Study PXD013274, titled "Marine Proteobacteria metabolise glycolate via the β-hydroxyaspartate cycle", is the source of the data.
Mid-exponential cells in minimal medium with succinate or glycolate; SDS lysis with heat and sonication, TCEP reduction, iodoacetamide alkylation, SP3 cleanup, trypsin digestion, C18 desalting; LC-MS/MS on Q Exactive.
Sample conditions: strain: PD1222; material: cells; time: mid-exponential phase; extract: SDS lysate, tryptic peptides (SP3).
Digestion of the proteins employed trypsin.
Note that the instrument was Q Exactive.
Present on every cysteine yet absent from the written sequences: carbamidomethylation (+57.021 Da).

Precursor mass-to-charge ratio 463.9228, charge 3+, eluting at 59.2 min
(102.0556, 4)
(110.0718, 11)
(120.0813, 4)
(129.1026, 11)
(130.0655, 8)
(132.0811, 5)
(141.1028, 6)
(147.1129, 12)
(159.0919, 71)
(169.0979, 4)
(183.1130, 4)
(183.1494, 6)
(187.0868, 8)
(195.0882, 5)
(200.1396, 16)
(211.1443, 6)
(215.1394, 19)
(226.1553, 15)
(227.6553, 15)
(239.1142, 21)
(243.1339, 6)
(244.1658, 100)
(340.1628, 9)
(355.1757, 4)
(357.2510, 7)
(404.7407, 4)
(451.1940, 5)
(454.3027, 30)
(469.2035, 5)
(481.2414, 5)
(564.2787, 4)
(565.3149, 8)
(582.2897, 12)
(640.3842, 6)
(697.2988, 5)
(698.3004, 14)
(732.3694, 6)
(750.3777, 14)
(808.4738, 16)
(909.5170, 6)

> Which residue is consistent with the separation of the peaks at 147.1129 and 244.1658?
The observed gap, 97.0529, agrees with the residue mass of proline (P), 97.0528.

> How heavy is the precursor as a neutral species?
Using (m/z − 1.00728) × 3, the mass is 1388.747 Da.

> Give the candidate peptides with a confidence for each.
LETHTPAWPLPK
Match confidence: 99%

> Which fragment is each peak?
147.1129: y1 | 244.1658: y2 | 357.2510: y3 | 454.3027: y4 | 227.6553: y4++ | 640.3842: y5 | 808.4738: y7 | 404.7407: y7++ | 909.5170: y8 | 243.1339: b2 | 481.2414: b4 | 582.2897: b5 | 750.3777: b7 | 129.1026: y1-H2O | 226.1553: y2-H2O | 565.3149: y10-H2O++ | 564.2787: b5-H2O | 732.3694: b7-H2O | 215.1394: a2 | 141.1028: internal PA-CO | 169.0979: internal PA | 183.1494: internal PL-CO | 211.1443: internal PL | 239.1142: internal TH | 340.1628: internal THT | 355.1757: internal PAW | 469.2035: internal ETHT | 102.0556: immonium E | 110.0718: immonium H | 159.0919: immonium W

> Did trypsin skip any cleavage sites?
Zero.

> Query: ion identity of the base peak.
The peak at m/z 244.1658 is y2: the last 2 residues (PK), charge 1+.

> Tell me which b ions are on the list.
b2, b4, b5 and b7.